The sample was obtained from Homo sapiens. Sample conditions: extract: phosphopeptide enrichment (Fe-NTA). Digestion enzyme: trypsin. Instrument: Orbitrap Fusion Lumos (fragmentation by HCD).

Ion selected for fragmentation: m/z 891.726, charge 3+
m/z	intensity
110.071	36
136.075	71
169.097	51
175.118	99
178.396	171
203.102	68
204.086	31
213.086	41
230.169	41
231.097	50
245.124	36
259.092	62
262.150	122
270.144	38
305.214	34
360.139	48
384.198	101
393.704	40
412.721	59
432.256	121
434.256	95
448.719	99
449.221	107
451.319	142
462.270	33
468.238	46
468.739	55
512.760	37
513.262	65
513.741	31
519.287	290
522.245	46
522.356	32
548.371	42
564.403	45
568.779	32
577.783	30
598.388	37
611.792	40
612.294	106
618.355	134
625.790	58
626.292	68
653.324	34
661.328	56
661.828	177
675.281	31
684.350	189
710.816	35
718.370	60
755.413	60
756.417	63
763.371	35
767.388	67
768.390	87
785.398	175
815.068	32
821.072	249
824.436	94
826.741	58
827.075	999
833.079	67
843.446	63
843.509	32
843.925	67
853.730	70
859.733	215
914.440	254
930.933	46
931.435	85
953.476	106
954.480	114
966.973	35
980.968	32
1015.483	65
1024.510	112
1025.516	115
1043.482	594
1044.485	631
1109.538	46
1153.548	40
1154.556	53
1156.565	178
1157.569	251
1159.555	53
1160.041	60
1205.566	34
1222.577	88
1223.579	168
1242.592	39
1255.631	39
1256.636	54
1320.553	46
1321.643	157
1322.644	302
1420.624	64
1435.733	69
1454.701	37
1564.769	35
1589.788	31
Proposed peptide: (tmtpro)-ESYTEEIVS(ph)EAES(ph)HVSGISR, high
Modifications: a TMTpro tag on the N-terminus, phosphorylation on S9 and phosphorylation on S13 | Calculated mass: 2672.1580 Da | Organism: Homo sapiens | Order taken from the database: S2-Y3, S9-S13, G17-I18
Marked peaks: immonium H at 110.071, immonium Y at 136.075, y1 at 175.118, y2-NH3 at 245.124, y2 at 262.150, tag ion at 305.214, int. TEE at 360.139, y8-H3PO4(2+) at 412.721, y4 at 432.256, b1 at 434.256, y10-H3PO4(2+) at 512.760, y5 at 519.287, y6 at 618.355, b3 at 684.350, y7 at 755.413, b4-H2O at 767.388, b4 at 785.398, y8-H3PO4 at 824.436, b5 at 914.440, y9-H3PO4 at 953.476, y9-H3PO4 isotope at 954.480, a6 at 1015.483, y10-H3PO4 at 1024.510, y10-H3PO4 isotope at 1025.516, b6 at 1043.482, b6 isotope at 1044.485, y11-H3PO4 at 1153.548, y11-H3PO4 isotope at 1154.556, b7 at 1156.565, b7 isotope at 1157.569, b8 at 1255.631, b8 isotope at 1256.636, y12-H3PO4 at 1320.553